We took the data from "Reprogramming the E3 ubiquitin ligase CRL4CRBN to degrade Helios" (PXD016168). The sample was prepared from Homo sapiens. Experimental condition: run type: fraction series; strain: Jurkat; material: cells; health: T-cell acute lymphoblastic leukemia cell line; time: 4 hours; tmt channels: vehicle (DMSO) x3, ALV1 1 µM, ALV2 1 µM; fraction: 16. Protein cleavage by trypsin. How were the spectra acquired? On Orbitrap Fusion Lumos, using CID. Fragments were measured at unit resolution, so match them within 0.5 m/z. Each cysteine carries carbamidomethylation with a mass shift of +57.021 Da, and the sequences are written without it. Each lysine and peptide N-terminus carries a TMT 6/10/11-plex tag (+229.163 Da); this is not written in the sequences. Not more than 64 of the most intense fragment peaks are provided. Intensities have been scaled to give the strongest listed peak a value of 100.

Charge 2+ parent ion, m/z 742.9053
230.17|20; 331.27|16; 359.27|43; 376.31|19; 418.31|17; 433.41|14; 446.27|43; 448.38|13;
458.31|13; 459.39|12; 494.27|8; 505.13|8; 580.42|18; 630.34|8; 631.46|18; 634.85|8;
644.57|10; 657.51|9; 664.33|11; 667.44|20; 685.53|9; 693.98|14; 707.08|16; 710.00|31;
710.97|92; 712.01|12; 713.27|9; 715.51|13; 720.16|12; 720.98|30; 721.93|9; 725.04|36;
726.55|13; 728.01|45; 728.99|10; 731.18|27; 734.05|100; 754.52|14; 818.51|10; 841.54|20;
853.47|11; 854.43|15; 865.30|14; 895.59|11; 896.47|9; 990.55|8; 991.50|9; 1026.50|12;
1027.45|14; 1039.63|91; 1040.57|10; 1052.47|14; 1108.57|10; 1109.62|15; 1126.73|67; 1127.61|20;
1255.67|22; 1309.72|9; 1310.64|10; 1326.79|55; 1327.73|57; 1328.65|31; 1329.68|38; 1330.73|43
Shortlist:
* ESPTSSSFGK 0.99
Modified residues: only the fixed ones; Chemical formula: C59[13C]8H107N13[15N]2O22; Intensity explained: 38%; Species: Homo sapiens
Marked peaks: 331.27 a1+ | 359.27 b1+ | 376.31 y1+ | 418.31 a2+ | 433.41 y2+ | 446.27 b2+ | 580.42 y3+ | 667.44 y4+ | 734.05 precursor-H2O++ | 754.52 y5+ | 818.51 b6+ | 841.54 y6+ | 1039.63 y8+ | 1040.57 y8+ 13C | 1052.47 b8+ | 1109.62 b9+ | 1126.73 y9+ | 1127.61 y9+ 13C